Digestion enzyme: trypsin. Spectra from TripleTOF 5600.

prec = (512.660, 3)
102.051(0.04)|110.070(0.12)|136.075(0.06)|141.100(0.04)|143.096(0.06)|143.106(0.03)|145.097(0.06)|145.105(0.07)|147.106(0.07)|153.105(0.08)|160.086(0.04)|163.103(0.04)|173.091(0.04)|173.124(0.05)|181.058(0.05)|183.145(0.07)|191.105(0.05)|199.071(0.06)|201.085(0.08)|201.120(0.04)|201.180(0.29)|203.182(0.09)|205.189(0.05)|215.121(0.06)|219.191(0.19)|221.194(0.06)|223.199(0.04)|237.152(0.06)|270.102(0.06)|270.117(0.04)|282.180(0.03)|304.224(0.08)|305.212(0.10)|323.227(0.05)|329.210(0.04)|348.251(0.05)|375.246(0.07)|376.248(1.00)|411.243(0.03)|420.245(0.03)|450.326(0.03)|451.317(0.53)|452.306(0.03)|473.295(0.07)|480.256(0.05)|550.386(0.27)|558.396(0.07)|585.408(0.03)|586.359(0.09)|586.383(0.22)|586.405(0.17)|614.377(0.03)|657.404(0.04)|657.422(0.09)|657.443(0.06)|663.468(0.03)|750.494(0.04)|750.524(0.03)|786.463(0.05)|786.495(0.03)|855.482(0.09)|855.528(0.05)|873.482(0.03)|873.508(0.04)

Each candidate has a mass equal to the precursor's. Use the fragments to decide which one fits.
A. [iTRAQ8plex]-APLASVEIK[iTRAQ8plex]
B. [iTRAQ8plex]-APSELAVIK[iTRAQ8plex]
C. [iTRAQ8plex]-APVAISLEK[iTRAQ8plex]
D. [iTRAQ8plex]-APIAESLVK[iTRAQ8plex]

Answer: D

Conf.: 99%
Labelled peaks: internal-AE-CO at 173.091, internal-AE at 201.085, internal-SL at 201.120, internal-PIA at 282.180, intact tag at 305.212, a1 at 348.251, b1 at 376.248, y1 at 451.317, b2 at 473.295, y2 at 550.386, a3 at 558.396, b3 at 586.383, b4 at 657.422, y3 at 663.468, y4 at 750.494, b5 at 786.463, b6-H2O at 855.482